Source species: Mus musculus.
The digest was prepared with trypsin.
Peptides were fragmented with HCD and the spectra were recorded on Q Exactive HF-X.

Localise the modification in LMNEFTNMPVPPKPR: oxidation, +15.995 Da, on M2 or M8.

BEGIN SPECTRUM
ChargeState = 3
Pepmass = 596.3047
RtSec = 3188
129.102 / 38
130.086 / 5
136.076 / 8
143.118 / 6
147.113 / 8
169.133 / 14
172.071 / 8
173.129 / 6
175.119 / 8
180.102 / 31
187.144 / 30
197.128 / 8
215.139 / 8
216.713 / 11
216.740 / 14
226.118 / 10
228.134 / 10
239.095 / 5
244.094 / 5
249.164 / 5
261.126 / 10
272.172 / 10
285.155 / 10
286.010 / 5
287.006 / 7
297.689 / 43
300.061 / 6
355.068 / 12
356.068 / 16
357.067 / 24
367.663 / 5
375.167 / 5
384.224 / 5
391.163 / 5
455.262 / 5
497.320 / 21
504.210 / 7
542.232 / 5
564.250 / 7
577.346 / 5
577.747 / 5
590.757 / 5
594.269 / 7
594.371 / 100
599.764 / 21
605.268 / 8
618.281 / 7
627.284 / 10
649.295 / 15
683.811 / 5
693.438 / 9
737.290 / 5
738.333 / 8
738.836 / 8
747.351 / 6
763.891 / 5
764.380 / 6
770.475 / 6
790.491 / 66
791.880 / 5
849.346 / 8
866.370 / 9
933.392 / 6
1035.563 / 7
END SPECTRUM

site: M2 | peptide: LM[Oxidation]NEFTNMPVPPKPR. Placement on M2 fits b2 at 261.126, b7 at 866.370 and y9 at 1035.563; placement on M8 does not.

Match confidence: confident, 99%
Annotation:
- 175.119: y1
- 272.172: y2
- 497.320: y4
- 249.164: y4++
- 594.371: y5
- 297.689: y5++
- 693.438: y6
- 790.491: y7
- 1035.563: y9
- 763.891: y13++
- 261.126: b2
- 375.167: b3
- 504.210: b4
- 866.370: b7
- 577.346: y5-NH3
- 197.128: b2-CH4SO
- 849.346: b7-NH3
- 244.094: int NE
- 391.163: int NEF